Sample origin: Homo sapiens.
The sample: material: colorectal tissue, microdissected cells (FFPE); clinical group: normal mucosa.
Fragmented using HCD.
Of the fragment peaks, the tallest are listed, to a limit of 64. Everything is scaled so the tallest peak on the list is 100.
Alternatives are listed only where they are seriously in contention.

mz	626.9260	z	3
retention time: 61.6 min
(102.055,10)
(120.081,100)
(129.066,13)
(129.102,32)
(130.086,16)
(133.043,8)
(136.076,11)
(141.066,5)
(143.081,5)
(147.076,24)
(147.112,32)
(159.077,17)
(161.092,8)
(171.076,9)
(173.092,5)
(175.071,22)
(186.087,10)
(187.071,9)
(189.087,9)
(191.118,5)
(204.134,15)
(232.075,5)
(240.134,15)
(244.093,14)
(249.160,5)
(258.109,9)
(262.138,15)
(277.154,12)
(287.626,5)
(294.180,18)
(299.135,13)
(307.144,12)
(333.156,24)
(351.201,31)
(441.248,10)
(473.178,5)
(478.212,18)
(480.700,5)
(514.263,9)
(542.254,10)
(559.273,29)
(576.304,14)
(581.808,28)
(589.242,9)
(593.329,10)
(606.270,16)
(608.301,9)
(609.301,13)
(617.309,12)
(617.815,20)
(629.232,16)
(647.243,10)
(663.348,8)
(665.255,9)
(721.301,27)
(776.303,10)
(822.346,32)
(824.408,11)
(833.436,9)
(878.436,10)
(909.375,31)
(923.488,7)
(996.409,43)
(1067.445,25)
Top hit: SSTGTC[+57.0215]AFASSTDQSEDK
Probability: 0.99
Molecular formula: C73H115N21O35S
Protein match: BTB/POZ domain-containing protein KCTD12 (KCTD12, Q96CX2)
Species: Homo sapiens
Ion assignments: E immonium 102.055, F immonium 120.081, y1-H2O 129.102, y1-NH3 130.086, C(cam) immonium 133.043, int TG-H2O 141.066, a2 147.076, y1 147.112, int TG 159.077, int ST-CO 161.092, int ST-H2O 171.076, b2 175.071, int ST 189.087, int C[+57.0215]A 232.075, int DQ 244.093, b3-H2O 258.109, y2 262.138, y4 478.212, y5-NH3 589.242, y5 606.270, b7-H2O 647.243, b7 665.255, y6 721.301, y7 822.346, y8 909.375, y9 996.409, y10 1067.445